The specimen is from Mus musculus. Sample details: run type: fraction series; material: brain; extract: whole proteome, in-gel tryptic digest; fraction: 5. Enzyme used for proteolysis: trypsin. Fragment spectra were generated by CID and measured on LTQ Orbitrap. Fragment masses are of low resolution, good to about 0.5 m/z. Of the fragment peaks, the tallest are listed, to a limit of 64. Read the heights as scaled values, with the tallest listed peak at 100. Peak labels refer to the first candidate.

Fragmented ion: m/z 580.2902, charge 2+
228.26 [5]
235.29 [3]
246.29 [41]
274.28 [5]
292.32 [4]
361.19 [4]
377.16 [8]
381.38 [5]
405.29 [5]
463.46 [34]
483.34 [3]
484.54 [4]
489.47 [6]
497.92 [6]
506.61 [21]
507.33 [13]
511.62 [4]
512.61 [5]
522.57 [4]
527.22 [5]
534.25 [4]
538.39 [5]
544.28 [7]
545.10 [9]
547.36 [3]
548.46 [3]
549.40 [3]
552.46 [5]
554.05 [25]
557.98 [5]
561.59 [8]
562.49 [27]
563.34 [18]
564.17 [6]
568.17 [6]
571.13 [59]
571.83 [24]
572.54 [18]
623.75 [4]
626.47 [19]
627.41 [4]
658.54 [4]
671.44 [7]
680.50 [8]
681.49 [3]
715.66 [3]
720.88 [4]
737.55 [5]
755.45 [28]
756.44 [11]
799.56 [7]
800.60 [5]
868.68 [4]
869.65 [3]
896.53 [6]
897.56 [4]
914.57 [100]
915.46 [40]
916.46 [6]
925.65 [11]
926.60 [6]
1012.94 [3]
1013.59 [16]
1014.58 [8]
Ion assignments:
246.29 y2
489.47 y4
626.47 y5
755.45 y6
868.68 y7
925.65 y8
463.46 y8^2
235.29 b2
292.32 b3
405.29 b4
671.44 b6
799.56 b7
914.57 b8
1013.59 b9
228.26 y2-18
737.55 y6-18
274.28 b3-18
896.53 b8-18
571.13 parent-18^2
627.41 y5 M+1
756.44 y6 M+1
800.60 b7 M+1
915.46 b8 M+1
926.60 y8 M+1
1014.58 b9 M+1
Likeliest peptide: FSGIEHQDVK
Conf.: 0.99
Modified residues: none; Chemical formula: C51H78N14O17; Calculated mass: 1158.5669 Da; Precursor mass error: -0.9 ppm; Explained intensity: 59%; Bond coverage: 8 of 9; Source protein: RasGAP-activating-like protein 1 (Rasal1, Q9Z268); Taxon: Mus musculus; Order not shown by the fragments: F1-S2